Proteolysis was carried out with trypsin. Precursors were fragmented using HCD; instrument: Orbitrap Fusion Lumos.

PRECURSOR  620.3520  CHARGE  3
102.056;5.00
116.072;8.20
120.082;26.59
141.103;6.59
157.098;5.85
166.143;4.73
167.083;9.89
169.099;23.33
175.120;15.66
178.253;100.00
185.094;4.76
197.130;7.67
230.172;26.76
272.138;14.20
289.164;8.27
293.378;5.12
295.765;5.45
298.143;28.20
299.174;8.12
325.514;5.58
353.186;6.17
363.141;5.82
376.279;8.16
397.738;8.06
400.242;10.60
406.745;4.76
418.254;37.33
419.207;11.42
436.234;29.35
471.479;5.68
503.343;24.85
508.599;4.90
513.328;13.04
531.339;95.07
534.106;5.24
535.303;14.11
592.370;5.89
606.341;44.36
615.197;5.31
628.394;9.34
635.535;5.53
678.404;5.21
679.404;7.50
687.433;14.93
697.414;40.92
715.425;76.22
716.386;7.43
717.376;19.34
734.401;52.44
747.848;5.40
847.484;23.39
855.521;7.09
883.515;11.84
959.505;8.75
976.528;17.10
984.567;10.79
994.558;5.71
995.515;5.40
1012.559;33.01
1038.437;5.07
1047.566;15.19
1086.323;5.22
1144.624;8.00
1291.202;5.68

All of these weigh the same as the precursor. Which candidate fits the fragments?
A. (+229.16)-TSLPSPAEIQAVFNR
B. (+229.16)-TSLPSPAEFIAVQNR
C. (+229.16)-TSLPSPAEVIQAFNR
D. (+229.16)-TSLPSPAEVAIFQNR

It's A: (+229.16)-TSLPSPAEIQAVFNR.

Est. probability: 99%
Peak labels:
  102.06 imm E
  120.08 imm F
  141.10 int(PA-CO)
  157.10 int(PS-CO)
  167.08 int(PS-H2O)
  169.10 int(PA)
  175.12 y1
  185.09 int(PS)
  230.17 intact tag
  272.14 y2-NH3
  289.16 y2
  298.14 int(PAE)
  299.17 int(QAV)
  353.19 int(PSPA)
  400.24 b2-H2O
  418.25 b2
  419.21 y3-NH3
  436.23 y3
  503.34 a3
  513.33 b3-H2O
  531.34 b3
  535.30 y4
  606.34 y5
  628.39 b4
  687.43 a5
  697.41 b5-H2O
  715.43 b5
  717.38 y6-NH3
  734.40 y6
  847.48 y7
  855.52 a7
  883.52 b7
  959.51 y8-NH3
  976.53 y8
  984.57 a8
  994.56 b8-H2O
  1012.56 b8
  1047.57 y9
  1144.62 y10